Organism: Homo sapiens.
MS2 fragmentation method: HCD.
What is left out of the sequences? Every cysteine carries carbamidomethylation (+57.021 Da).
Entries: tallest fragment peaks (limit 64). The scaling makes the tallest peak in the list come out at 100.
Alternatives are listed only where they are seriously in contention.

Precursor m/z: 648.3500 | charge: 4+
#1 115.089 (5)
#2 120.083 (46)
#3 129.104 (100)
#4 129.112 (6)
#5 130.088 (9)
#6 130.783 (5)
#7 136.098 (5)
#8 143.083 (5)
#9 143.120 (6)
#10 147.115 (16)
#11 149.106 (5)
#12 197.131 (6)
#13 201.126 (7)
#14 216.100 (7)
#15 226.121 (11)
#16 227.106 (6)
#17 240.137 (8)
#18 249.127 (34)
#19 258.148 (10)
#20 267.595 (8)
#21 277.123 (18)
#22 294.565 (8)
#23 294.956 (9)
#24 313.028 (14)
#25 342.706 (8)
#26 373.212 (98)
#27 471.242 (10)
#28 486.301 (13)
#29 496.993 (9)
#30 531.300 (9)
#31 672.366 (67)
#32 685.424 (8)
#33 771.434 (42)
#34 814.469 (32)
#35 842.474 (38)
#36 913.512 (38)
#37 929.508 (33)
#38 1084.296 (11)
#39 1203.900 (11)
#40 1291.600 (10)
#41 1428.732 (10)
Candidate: KM(ox)QEIYQELTRLKAAVGELPEK [0.90]
PTMs: oxidation on M2
Elemental formula: C114H192N30O36S
Calculated monoisotopic mass: 2589.3836 Da
Bond coverage: 7 of 21
From protein: CD209 antigen (CD209, Q9NNX6)
Taxon: Homo sapiens
Order not shown by the fragments: K1-K13, G17-E18, P20-E21
Fragment ions: 115.09 (int AA-CO), 129.10 (y1-H2O), 130.09 (y1-NH3), 143.08 (int AA), 147.12 (y1), 227.11 (int PE), 258.15 (y2-H2O), 373.21 (y3), 486.30 (y4), 672.37 (y6), 771.43 (y7), 842.47 (y8), 913.51 (y9)